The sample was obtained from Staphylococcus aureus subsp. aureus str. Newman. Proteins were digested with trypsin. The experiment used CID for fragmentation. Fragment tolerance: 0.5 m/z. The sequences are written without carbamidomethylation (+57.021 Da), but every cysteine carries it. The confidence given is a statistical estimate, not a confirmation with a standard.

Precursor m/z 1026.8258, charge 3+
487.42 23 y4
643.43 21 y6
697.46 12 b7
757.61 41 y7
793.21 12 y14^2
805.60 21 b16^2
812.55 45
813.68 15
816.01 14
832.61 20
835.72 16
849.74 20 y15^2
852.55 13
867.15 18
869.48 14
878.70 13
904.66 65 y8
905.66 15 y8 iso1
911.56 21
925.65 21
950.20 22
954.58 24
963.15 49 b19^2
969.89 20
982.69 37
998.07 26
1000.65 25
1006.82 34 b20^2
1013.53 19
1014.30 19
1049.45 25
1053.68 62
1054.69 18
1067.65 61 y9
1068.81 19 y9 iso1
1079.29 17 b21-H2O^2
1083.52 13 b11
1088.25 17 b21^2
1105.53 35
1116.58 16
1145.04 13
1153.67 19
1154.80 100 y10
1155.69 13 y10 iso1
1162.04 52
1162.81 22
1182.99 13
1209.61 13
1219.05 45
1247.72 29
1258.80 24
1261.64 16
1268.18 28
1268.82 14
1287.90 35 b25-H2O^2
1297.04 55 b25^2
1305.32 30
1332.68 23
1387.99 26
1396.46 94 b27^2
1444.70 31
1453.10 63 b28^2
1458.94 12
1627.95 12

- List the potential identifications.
    SAHASENADEALNALDAMISYFNGVAQLR (high)

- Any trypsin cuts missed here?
  None present.

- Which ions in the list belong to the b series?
  b7, b11, b16, b19, b20, b21, b25, b27 and b28.

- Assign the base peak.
  The annotation at m/z 1154.80 is y10, which stands for the last 10 residues (SYFNGVAQLR), charge 1+.